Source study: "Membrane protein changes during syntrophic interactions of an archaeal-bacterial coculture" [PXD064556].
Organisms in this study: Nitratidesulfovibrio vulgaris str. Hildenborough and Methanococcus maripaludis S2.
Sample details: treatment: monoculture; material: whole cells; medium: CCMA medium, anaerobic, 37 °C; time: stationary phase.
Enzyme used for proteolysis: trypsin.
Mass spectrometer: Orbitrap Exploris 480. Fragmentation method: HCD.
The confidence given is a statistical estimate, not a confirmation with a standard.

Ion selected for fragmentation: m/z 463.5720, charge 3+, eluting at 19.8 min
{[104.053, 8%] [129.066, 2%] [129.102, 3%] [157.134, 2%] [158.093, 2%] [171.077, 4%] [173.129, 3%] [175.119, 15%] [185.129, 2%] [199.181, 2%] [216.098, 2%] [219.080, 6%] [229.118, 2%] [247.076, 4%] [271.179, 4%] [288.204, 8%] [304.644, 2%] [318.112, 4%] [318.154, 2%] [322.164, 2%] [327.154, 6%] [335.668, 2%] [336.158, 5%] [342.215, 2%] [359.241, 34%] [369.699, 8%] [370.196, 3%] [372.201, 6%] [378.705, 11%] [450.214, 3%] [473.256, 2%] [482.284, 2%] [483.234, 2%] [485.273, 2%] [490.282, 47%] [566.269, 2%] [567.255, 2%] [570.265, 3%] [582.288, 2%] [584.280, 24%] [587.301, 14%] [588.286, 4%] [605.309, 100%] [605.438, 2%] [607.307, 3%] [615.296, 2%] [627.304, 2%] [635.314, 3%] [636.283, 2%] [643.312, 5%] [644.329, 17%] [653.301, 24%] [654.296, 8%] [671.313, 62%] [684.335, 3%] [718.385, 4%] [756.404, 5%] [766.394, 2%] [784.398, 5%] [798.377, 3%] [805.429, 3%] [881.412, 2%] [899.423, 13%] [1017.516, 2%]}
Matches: {"TNRPDSIDMALR": "very high, 99%"}
PTMs: none; Formula: C56H97N19O20S; Theoretical neutral mass: 1387.6878 Da; Bonds covered: 10 of 11; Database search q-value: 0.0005; Taxon: Methanococcus maripaludis; Neutral mass: 1387.694 Da; Order not shown by the fragments: P4-D5
Identified fragments: 175.119 is y1, 288.204 is y2, 359.241 is y3, 490.282 is y4, 605.309 is y5, 718.385 is y6, 805.429 is y7, 1017.516 is y9, 587.301 is y10++, 644.329 is y11++, 216.098 is b2, 372.201 is b3, 584.280 is b5, 671.313 is b6, 336.158 is b6++, 784.398 is b7, 899.423 is b8, 450.214 is b8++, 158.093 is y1-NH3, 271.179 is y2-NH3, 342.215 is y3-NH3, 473.256 is y4-NH3, 588.286 is y5-NH3, 566.269 is b5-H2O, 567.255 is b5-NH3, 653.301 is b6-H2O, 327.154 is b6-H2O++, 766.394 is b7-H2O, 881.412 is b8-H2O, 643.312 is a6, 756.404 is a7, 157.134 is internal AL-CO, 185.129 is internal AL, 219.080 is internal DM-CO, 229.118 is internal ID, 247.076 is internal DM, 318.112 is internal DMA, 483.234 is internal NRPD, 104.053 is immonium M